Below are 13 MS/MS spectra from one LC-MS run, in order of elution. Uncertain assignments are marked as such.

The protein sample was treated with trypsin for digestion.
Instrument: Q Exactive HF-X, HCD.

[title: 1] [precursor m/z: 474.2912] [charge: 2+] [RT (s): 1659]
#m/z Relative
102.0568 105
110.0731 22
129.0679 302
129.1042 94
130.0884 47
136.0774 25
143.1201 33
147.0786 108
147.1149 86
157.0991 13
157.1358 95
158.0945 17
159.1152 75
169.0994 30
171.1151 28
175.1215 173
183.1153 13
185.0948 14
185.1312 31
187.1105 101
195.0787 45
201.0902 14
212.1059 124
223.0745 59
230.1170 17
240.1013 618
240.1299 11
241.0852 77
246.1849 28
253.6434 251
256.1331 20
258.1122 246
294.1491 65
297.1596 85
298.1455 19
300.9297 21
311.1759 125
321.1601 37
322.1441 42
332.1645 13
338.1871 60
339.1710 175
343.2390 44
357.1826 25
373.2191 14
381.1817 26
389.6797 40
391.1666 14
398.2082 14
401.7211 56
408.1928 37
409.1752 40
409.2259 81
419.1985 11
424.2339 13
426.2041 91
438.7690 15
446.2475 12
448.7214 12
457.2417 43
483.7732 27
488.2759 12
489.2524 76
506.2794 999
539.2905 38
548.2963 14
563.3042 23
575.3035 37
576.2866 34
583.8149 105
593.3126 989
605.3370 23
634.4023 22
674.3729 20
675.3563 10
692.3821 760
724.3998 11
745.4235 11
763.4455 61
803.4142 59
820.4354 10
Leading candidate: ALEKYPVK (fairly high)
Marked peaks: 102.0568 immonium E; 157.1358 a2; 129.1042 y1-18; 147.1149 y1; 763.4455 y6; 130.0884 y1-17; 343.2390 y3; 185.1312 b2; 246.1849 y2; 136.0774 immonium Y; 605.3370 b5; 634.4023 y5; 438.7690 y7^2; 373.2191 y6-18^2

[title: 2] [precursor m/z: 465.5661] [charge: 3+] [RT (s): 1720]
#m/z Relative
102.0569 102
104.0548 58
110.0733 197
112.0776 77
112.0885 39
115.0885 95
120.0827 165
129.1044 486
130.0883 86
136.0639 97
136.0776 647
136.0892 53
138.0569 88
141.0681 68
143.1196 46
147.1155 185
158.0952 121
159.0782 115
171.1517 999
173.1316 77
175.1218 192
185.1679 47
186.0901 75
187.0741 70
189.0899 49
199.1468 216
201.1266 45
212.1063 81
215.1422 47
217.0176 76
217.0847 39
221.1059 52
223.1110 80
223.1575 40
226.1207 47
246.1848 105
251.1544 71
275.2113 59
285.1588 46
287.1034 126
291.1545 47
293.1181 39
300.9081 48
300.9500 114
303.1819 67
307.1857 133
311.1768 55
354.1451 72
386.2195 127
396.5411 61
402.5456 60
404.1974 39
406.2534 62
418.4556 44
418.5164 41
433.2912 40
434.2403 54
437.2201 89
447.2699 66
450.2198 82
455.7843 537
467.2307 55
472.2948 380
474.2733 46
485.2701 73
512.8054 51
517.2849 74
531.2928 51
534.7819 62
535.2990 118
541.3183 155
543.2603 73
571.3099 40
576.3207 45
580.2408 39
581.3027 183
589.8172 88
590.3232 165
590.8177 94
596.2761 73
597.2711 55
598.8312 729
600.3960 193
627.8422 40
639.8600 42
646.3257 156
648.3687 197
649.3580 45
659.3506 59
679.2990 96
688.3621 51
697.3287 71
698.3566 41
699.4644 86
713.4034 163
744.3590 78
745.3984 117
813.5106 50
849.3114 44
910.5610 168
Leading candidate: SEHLETYEMKK (high)
Marked peaks: 136.0776 immonium Y; 129.1044 y1-18; 110.0733 immonium H; 147.1155 y1; 535.2990 y4; 102.0569 immonium E; 130.0883 y1-17; 517.2849 y4-18; 596.2761 b5; 354.1451 b3; 697.3287 b6; 406.2534 y3; 275.2113 y2; 104.0548 immonium M; 467.2307 b4; 189.0899 a2; 698.3566 y5; 217.0847 b2

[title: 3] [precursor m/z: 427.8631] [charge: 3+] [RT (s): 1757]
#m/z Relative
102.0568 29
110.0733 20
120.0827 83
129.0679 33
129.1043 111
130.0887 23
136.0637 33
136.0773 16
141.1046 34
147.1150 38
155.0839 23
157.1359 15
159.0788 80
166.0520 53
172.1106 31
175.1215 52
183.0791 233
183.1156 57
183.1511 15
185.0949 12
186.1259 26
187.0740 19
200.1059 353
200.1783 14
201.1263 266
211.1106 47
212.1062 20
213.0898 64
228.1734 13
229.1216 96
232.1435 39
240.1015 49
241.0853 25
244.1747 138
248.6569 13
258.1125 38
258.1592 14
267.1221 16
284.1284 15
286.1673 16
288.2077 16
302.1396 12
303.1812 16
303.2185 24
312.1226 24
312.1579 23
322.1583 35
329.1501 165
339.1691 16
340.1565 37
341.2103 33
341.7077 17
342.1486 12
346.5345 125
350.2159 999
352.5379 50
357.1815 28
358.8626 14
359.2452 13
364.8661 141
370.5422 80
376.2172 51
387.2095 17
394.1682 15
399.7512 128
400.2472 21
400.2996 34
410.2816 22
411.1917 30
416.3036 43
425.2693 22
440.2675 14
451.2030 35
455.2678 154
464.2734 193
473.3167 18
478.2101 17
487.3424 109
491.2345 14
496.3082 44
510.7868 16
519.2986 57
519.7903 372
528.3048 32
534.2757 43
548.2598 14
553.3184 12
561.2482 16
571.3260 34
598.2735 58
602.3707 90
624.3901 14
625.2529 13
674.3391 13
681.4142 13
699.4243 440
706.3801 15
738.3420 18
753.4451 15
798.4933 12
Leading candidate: DANDKLM(ox)MDGR (medium) or DANDKLMM(ox)DGR (very low)
Marked peaks, taking the likeliest candidate: 159.0788 a2; 175.1215 y1; 232.1435 y2; 187.0740 b2; 738.3420 y6; 478.2101 y4; 548.2598 y9^2; 491.2345 y8^2; 674.3391 y6-64; 625.2529 y5

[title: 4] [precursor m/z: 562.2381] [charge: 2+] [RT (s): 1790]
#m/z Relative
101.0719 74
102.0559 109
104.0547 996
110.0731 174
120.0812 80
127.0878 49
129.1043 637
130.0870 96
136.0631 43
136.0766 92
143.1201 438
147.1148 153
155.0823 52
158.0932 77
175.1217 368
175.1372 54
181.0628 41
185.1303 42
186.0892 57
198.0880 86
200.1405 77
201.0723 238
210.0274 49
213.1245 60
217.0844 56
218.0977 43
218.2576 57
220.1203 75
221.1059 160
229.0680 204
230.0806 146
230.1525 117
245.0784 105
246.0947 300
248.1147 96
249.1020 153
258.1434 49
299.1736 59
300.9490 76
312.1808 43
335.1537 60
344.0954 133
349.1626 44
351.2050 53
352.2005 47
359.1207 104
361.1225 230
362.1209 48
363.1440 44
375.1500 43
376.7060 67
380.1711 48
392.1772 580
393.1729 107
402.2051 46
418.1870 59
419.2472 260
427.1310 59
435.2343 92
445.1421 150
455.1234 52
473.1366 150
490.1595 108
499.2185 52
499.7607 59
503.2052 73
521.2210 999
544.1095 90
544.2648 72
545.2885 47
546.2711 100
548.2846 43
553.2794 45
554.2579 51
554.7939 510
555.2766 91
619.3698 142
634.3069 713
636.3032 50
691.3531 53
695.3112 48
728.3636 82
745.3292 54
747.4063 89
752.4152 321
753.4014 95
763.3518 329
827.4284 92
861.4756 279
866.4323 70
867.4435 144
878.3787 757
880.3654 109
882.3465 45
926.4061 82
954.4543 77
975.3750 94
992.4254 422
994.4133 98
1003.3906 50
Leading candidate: MNDEIEGC(cam)R (high)
Marked peaks: 521.2210 y4; 104.0547 immonium M; 878.3787 y7; 634.3069 y5; 392.1772 y3; 992.4254 y8; 175.1217 y1; 763.3518 y6; 246.0947 b2; 361.1225 b3; 229.0680 b2-17; 473.1366 b4-17; 230.0806 int(ND); 344.0954 b3-17; 102.0559 immonium E; 245.0784 int(DE); 158.0932 y1-17; 503.2052 y4-18; 335.1537 y2; 217.0844 int(DE-28); 218.0977 a2; 375.1500 y3-17

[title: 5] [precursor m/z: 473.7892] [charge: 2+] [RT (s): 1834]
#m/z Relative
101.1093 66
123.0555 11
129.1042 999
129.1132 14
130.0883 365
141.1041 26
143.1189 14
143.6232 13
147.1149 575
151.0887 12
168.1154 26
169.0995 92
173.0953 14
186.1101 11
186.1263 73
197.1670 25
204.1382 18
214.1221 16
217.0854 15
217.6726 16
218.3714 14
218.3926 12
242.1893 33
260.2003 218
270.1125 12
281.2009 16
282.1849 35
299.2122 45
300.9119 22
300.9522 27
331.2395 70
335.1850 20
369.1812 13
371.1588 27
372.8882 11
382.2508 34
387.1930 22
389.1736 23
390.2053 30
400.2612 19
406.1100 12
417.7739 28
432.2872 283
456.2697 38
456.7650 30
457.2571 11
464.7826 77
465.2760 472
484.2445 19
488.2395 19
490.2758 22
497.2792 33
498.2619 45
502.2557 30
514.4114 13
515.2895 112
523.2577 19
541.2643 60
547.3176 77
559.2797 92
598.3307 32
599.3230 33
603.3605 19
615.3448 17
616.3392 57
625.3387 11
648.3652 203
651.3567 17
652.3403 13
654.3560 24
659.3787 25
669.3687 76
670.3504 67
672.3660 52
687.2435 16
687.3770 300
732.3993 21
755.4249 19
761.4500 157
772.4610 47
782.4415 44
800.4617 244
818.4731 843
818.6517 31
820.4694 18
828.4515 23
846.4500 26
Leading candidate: KGLTDTALK (high)
Marked peaks: 129.1042 y1-18; 818.4731 y8; 147.1149 y1; 465.2760 prec-17^2; 130.0883 y1-17; 687.3770 b7; 432.2872 y4; 800.4617 b8; 260.2003 y2; 648.3652 y6; 761.4500 y7; 515.2895 b5; 169.0995 b2-17; 464.7826 prec-18^2; 547.3176 y5; 669.3687 b7-18; 186.1263 b2; 331.2395 y3; 670.3504 b7-17; 101.1093 a1; 616.3392 b6; 299.2122 b3; 498.2619 b5-17; 282.1849 b3-17; 382.2508 b4-18; 242.1893 y2-18; 497.2792 b5-18; 598.3307 b6-18; 168.1154 b2-18; 659.3787 a7; 389.1736 int(TDTA); 387.1930 int(GLTD); 335.1850 b7-18^2; 400.2612 b4; 281.2009 b3-18; 217.0854 int(TD); 173.0953 int(TA)

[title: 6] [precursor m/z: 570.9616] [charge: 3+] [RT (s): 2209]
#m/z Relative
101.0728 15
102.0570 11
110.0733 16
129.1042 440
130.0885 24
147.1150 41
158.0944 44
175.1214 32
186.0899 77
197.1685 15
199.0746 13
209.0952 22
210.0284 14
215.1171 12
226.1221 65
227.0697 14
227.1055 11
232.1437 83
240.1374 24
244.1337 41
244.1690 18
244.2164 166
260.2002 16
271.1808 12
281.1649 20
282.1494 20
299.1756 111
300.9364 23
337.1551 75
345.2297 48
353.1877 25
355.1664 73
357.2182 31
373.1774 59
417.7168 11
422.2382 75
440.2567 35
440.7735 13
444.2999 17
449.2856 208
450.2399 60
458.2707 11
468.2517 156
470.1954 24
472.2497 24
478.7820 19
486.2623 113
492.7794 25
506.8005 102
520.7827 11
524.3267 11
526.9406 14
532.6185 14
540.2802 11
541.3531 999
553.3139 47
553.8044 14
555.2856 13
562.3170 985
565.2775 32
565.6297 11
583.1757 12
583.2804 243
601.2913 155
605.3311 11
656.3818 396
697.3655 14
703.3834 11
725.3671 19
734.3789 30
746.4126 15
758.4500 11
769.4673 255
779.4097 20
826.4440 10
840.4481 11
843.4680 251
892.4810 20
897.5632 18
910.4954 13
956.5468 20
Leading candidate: DKEEIQQHWQLEK (fairly high)
Marked peaks: 129.1042 y1-18; 355.1664 b3-18; 226.1221 b2-18; 373.1774 b3; 147.1150 y1; 244.1337 b2; 734.3789 y11^2; 130.0885 y1-17; 725.3671 y11-18^2; 110.0733 immonium H; 101.0728 immonium Q; 532.6185 y12^3; 540.2802 y8-17^2; 840.4481 y6; 605.3311 y9^2; 102.0570 immonium E; 227.1055 b2-17; 703.3834 y5

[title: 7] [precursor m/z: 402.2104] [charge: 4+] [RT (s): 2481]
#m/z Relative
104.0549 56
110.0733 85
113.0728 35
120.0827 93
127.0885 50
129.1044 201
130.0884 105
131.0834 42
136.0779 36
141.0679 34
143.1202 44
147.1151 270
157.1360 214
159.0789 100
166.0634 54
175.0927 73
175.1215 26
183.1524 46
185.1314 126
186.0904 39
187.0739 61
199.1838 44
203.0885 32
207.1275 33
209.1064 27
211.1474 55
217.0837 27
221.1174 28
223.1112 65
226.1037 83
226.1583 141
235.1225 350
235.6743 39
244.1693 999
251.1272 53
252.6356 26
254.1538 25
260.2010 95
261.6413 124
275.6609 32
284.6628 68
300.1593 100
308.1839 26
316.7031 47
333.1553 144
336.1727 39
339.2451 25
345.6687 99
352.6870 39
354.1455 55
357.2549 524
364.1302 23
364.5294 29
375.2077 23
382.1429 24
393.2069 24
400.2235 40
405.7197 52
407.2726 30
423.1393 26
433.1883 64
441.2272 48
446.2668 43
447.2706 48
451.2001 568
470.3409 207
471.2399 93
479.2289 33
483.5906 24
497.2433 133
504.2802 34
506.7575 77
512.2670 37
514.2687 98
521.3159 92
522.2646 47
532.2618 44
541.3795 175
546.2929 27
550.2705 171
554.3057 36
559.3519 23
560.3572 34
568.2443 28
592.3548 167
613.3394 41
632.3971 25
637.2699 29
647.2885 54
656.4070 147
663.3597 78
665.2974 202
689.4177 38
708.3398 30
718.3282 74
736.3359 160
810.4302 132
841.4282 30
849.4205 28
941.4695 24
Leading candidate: GTDGLAHISELAHER (fairly high)
Marked peaks: 497.2433 b6-18; 159.0789 b2; 110.0733 immonium H; 441.2272 y3; 131.0834 a2; 512.2670 y4; 141.0679 b2-18; 841.4282 y7; 364.5294 y9^3; 221.1174 y3^2; 546.2929 y9^2; 175.1215 y1

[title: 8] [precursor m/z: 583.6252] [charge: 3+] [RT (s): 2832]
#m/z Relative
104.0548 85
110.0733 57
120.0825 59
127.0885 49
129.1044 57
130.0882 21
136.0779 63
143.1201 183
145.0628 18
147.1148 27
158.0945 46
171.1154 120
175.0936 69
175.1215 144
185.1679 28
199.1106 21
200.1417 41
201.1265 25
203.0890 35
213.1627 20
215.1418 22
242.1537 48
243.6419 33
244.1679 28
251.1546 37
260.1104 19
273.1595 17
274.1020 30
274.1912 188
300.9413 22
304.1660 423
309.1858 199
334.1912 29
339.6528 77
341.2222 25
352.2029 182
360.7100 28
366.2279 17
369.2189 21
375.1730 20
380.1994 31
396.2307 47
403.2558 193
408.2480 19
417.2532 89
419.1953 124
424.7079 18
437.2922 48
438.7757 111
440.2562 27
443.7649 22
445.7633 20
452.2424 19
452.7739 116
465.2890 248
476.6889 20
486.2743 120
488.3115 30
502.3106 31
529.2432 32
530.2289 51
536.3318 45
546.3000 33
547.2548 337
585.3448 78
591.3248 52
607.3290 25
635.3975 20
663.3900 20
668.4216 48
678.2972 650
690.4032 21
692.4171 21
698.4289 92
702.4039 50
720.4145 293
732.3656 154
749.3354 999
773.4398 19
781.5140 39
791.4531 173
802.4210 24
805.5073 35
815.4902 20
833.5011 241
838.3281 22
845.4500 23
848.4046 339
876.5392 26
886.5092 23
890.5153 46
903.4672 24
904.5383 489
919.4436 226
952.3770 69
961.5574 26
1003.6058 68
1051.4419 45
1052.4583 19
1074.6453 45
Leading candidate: MYHDAGYNVLVPDVR (fairly high)
Marked peaks: 274.1912 y2; 175.1215 y1; 486.2743 y4; 698.4289 y6; 104.0548 immonium M; 585.3448 y5; 952.3770 b8; 136.0779 immonium Y; 110.0733 immonium H; 158.0945 y1-17; 1051.4419 b9; 243.6419 y4^2; 274.1020 b4^2; 838.3281 b7; 476.6889 b8^2

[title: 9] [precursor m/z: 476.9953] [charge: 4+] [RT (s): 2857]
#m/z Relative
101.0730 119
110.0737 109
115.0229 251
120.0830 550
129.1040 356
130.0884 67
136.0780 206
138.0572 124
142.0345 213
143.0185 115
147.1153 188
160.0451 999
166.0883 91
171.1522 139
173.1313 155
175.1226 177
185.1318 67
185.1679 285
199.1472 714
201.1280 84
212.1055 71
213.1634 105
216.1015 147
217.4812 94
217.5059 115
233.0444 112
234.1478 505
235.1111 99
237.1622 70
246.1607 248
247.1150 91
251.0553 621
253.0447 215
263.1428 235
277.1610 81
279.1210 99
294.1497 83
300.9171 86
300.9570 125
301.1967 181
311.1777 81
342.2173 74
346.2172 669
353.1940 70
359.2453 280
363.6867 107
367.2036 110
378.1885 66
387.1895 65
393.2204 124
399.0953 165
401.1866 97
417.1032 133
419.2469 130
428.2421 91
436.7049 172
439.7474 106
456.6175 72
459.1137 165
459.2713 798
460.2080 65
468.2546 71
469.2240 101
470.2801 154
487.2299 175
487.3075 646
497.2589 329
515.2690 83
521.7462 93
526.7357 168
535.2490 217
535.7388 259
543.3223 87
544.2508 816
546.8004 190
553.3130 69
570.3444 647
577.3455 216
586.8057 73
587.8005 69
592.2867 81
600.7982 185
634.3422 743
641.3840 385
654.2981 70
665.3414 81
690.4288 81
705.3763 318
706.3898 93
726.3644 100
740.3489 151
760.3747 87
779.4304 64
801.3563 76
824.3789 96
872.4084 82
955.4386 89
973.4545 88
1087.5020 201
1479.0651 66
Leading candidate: DKTHGDFATNIAM(ox)QLAR (high)
Marked peaks: 544.2508 b10^2; 634.3422 y5; 570.3444 y5-64; 487.3075 y4; 120.0830 immonium F; 641.3840 y6-64; 705.3763 y6; 359.2453 y3; 535.7388 b10-17^2; 246.1607 y2; 535.2490 b10-18^2; 1087.5020 b10; 600.7982 b11^2; 175.1226 y1; 487.2299 b9^2; 436.7049 b8^2; 470.2801 y4-17; 101.0730 immonium Q; 110.0737 immonium H; 401.1866 b7^2; 955.4386 b9-18; 973.4545 b9; 872.4084 b8; 592.2867 b11-17^2; 801.3563 b7; 342.2173 y3-17; 353.1940 y6^2; 654.2981 b6

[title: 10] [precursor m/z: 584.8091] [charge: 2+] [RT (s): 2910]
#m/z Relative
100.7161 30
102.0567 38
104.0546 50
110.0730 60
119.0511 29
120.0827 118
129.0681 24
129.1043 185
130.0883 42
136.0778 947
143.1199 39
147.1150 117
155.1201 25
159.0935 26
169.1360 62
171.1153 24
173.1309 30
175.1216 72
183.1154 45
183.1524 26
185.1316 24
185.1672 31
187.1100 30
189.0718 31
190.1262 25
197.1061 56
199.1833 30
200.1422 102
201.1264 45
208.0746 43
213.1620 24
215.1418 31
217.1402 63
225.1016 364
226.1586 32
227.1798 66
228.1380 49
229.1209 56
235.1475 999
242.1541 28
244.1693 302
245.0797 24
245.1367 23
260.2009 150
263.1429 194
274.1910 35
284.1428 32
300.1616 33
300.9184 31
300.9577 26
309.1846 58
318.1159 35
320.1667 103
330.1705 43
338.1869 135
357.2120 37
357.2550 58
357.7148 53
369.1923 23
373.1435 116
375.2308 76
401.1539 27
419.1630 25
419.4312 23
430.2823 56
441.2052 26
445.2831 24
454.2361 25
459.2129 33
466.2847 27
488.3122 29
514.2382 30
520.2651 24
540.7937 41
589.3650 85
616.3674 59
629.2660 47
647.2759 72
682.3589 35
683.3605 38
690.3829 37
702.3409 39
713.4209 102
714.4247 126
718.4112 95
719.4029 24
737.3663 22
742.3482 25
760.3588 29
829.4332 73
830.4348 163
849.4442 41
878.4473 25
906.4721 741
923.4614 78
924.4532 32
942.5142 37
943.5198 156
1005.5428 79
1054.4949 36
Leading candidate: YVGMETLDIK (high)
Marked peaks: 235.1475 a2; 136.0778 immonium Y; 906.4721 y8; 263.1429 b2; 129.1043 y1-18; 260.2009 y2; 147.1150 y1; 320.1667 b3; 718.4112 y6; 589.3650 y5; 1005.5428 y9; 375.2308 y3; 229.1209 int(LD); 104.0546 immonium M; 201.1264 int(LD-28); 330.1705 int(TLD); 130.0883 y1-17; 849.4442 y7; 102.0567 immonium E; 318.1159 int(GME); 459.2129 int(ETLD); 189.0718 int(GM); 215.1418 int(TL); 488.3122 y4; 419.1630 int(GMET)

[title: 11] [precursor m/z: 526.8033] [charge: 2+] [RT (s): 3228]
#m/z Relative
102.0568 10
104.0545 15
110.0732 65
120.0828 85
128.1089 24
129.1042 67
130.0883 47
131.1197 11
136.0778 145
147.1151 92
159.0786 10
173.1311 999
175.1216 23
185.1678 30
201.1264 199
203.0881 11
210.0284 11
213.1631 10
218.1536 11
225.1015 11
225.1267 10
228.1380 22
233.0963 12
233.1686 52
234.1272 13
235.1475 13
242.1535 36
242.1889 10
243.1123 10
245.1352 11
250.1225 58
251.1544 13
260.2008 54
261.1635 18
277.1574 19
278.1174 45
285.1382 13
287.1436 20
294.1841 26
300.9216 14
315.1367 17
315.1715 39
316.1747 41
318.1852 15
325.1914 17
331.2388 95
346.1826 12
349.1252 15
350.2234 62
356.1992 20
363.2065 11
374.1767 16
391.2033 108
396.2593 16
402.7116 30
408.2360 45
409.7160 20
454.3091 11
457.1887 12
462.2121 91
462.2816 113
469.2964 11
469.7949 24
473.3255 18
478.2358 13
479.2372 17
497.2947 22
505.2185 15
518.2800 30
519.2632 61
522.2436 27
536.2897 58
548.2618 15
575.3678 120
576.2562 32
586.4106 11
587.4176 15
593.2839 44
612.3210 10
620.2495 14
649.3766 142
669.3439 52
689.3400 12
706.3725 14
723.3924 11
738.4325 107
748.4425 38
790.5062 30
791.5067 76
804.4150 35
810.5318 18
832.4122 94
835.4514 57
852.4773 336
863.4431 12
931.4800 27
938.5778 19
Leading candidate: SLNYLMALK (high)
Marked peaks: 173.1311 a2; 852.4773 y7; 201.1264 b2; 136.0778 immonium Y; 575.3678 y5; 462.2816 y4; 391.2033 int(LNY); 738.4325 y6; 331.2388 y3; 147.1151 y1; 129.1042 y1-18; 250.1225 int(NY-28); 835.4514 y7-17; 260.2008 y2; 130.0883 y1-17; 278.1174 int(NY); 316.1747 int(LMA); 315.1715 b3; 522.2436 int(NYLM); 228.1380 int(LN); 277.1574 int(YL); 479.2372 int(YLMA); 104.0545 immonium M; 478.2358 b4; 245.1352 int(LM); 203.0881 int(MA); 242.1889 y2-18

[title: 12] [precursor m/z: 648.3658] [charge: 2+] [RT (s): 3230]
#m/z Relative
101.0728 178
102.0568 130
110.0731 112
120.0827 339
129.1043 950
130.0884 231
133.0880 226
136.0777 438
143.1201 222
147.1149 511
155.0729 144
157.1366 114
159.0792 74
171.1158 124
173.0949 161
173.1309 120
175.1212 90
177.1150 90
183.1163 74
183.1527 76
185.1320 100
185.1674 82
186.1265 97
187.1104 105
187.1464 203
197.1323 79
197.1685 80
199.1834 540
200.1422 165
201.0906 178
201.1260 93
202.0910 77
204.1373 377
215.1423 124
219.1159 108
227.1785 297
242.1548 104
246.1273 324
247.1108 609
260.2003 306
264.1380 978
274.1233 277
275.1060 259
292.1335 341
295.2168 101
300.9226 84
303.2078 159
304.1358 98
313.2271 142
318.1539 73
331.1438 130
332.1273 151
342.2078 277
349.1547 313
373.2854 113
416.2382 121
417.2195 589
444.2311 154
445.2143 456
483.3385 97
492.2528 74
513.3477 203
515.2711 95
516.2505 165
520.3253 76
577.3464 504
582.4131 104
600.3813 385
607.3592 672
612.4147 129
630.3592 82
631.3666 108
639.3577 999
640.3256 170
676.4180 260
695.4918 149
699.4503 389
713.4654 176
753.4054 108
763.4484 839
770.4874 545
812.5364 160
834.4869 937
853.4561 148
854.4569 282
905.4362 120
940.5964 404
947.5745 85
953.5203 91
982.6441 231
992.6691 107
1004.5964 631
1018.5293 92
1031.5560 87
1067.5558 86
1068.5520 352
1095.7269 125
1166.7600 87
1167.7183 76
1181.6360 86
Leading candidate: QYGLASVGM(ox)ILK (high)
Marked peaks: 639.3577 prec-18^2; 264.1380 a2; 129.1043 y1-18; 834.4869 y8; 763.4484 y7; 1004.5964 y10; 417.2195 int(VGM(ox)I); 770.4874 y8-64; 199.1834 int(IL-28); 147.1149 y1; 577.3464 y5; 445.2143 b4-17; 136.0777 immonium Y; 940.5964 y10-64; 699.4503 y7-64; 292.1335 b2; 349.1547 b3; 260.2003 y2; 227.1785 int(IL); 274.1233 b2-18; 676.4180 y6; 275.1060 b2-17; 130.0884 y1-17; 143.1201 int(GL-28); 513.3477 y5-64; 101.0728 a1; 516.2505 b5-17; 444.2311 b4-18; 332.1273 b3-17; 331.1438 b3-18; 612.4147 y6-64; 171.1158 int(GL); 905.4362 b9-18; 157.1366 int(LA-28); 373.2854 y3; 187.1104 int(SV); 242.1548 int(GLA); 185.1320 int(LA); 304.1358 int(VGM(ox)); 515.2711 b5-18; 947.5745 y9; 520.3253 y4; 159.0792 int(AS); 318.1539 int(GM(ox)I)

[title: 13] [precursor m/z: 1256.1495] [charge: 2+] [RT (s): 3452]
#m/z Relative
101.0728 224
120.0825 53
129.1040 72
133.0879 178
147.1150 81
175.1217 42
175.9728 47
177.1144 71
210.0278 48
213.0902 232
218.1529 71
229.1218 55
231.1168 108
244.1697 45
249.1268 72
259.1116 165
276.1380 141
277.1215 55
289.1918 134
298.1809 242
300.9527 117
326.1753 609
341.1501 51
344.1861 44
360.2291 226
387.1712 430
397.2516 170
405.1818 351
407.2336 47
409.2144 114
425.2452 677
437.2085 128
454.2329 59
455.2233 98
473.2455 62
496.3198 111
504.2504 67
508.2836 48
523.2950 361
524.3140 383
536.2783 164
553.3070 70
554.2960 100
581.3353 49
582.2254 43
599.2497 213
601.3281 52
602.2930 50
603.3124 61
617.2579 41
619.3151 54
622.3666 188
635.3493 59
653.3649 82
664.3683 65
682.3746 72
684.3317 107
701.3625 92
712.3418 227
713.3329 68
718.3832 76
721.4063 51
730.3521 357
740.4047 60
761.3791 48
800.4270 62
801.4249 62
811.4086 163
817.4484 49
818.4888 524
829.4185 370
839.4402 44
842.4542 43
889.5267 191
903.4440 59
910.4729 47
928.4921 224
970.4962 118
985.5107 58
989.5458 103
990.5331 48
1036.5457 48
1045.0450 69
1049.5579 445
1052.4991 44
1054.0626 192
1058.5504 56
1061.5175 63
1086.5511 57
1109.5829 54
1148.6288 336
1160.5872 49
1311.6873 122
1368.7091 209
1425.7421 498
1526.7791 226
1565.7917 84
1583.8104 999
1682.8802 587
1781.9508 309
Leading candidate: EFQPDIVVGTGGYVC(cam)APVVYAAAK (high)
Marked peaks: 1583.8104 y16; 425.2452 int(PDIV); 326.1753 int(PDI); 1682.8802 y17; 818.4888 y8; 1425.7421 y14; 1049.5579 y10; 387.1712 b3-18; 524.3140 int(PDIVV); 829.4185 b7; 523.2950 y5; 730.3521 b6; 405.1818 b3; 1148.6288 y11; 1781.9508 y18; 213.0902 int(PD); 712.3418 b6-18; 360.2291 y4; 1526.7791 y15; 928.4921 b8; 101.0728 immonium Q; 599.2497 b5-18; 1368.7091 y13; 1054.0626 y21^2; 889.5267 y9; 622.3666 y6; 259.1116 b2-18; 811.4086 b7-18; 276.1380 int(FQ); 289.1918 y3; 1311.6873 y12; 1565.7917 y16-18; 147.1150 y1; 129.1040 y1-18; 249.1268 a2; 218.1529 y2; 801.4249 a7; 454.2329 int(QPDI); 985.5107 b9; 1086.5511 b10; 229.1218 int(DI); 277.1215 b2; 1109.5829 y22-17^2; 120.0825 immonium F; 341.1501 int(QPD); 581.3353 int(PDIVVG); 910.4729 b8-18; 617.2579 b5